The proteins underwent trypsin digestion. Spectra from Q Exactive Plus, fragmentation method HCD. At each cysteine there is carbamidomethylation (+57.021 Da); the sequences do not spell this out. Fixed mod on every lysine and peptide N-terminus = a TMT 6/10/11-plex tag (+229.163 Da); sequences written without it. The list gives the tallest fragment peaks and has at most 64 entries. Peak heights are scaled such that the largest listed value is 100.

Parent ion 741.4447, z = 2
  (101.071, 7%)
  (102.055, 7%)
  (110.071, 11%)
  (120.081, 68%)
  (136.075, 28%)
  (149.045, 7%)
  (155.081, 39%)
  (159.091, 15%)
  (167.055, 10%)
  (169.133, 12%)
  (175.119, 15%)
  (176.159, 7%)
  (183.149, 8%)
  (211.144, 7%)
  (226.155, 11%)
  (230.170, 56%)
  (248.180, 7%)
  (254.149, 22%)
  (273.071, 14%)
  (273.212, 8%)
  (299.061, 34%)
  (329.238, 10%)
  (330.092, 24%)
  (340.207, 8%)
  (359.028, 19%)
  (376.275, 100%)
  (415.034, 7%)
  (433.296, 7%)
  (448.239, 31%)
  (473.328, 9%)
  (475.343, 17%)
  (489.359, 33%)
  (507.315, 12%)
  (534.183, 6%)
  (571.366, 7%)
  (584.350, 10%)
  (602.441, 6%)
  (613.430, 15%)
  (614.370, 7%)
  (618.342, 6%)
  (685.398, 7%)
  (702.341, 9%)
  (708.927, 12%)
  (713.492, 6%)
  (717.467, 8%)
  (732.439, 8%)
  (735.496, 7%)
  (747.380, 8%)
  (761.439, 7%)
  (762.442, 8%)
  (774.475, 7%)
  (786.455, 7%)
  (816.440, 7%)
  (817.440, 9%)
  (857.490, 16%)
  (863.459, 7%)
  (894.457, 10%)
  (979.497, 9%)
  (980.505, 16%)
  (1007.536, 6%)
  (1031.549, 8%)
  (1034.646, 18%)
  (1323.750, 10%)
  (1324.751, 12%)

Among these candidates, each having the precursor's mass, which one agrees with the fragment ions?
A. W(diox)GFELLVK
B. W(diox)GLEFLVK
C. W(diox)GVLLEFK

B, i.e. W(diox)GLEFLVK. For the b and y ions, the match counts are 6 for A, 9 for B and 3 for C.

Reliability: 0.90
Fragment ions:
m/z 102.055: imm. E
m/z 120.081: imm. F
m/z 159.091: imm. W
m/z 230.170: cleaved tag
m/z 376.275: y1
m/z 448.239: b1
m/z 475.343: y2
m/z 618.342: b3
m/z 732.439: prec-H2O++
m/z 735.496: y4
m/z 747.380: b4
m/z 894.457: b5
m/z 1007.536: b6
m/z 1034.646: y7